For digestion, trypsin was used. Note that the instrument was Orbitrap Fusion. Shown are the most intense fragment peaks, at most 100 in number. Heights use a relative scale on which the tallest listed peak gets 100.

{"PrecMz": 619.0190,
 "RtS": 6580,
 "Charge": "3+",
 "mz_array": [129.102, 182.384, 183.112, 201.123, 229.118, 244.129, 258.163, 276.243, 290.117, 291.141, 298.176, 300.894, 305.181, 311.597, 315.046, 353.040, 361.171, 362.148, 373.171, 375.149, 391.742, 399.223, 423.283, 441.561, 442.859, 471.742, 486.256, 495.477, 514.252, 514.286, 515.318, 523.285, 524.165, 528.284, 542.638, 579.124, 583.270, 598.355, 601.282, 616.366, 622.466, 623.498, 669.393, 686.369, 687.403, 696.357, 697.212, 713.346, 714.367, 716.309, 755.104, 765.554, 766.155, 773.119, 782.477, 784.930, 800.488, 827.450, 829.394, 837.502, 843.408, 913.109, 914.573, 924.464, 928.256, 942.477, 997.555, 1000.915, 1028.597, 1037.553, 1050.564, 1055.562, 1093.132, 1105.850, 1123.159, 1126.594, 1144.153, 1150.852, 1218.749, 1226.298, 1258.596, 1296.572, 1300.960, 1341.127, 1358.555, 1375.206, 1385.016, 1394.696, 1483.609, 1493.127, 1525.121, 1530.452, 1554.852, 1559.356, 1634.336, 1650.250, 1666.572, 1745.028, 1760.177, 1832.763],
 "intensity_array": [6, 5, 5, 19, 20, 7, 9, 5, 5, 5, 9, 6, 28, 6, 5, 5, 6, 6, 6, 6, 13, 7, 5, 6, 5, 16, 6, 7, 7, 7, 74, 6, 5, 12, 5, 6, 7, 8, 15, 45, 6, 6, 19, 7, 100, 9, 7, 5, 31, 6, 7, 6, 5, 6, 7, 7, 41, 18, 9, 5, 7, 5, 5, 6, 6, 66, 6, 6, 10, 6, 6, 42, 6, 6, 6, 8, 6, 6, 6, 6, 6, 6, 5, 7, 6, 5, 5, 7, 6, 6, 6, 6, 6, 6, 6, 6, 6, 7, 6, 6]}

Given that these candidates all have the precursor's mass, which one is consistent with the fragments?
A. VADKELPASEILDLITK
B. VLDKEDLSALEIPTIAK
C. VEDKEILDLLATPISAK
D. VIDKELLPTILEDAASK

C (VEDKEILDLLATPISAK). Tally of matched b and y ions: 0 for A, 1 for B, 15 for C and 1 for D.

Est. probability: 99%
Ions assigned:
129.102 y1-H2O
201.123 a2
229.118 b2
244.129 int(DK)
258.163 y5^2
298.176 int(PIS)
305.181 y3
373.171 int(EDK)
391.742 y8-H2O^2
399.223 int(TPIS)
471.742 b8^2
486.256 int(DKEI)
515.318 y5
528.284 b9^2
583.270 b5-H2O
598.355 y6-H2O
601.282 b5
616.366 y6
669.393 y7-H2O
686.369 a6
687.403 y7
696.357 b6-H2O
714.367 b6
782.477 y8-H2O
800.488 y8
827.450 b7
924.464 b8-H2O
942.477 b8
1028.597 y10
1037.553 b9-H2O
1055.562 b9